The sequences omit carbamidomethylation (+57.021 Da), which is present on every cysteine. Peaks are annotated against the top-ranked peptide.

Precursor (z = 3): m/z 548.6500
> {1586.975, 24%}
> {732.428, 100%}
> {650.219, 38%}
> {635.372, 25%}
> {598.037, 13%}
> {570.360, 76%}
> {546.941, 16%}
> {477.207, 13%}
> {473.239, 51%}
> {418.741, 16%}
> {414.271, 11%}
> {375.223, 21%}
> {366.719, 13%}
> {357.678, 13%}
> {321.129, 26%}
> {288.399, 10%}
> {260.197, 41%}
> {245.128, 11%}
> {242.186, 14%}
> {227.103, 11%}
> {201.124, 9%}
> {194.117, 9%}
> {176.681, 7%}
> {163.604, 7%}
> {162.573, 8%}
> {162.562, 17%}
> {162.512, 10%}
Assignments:
ion	m/z
int(VT)	201.124
y_2-H2O	242.186
int(PF)	245.128
y_2	260.197
y_6 2+	366.719
y_3	375.223
int(DPFI)	473.239
b_6	570.360
y_5	635.372
y_6	732.428
Peptide call: GIKVTAINDPFIDLK - 0.90
Mods: none
Formula: C76H126N18O22
Monoisotopic mass: 1642.9294 Da
Precursor error: -0.8 ppm
Cleavages seen: 5 of 14
Observed mass: 1642.928 Da

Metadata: The specimen is from Carassius carassius. The digest was prepared with trypsin. Source instrument: Q Exactive.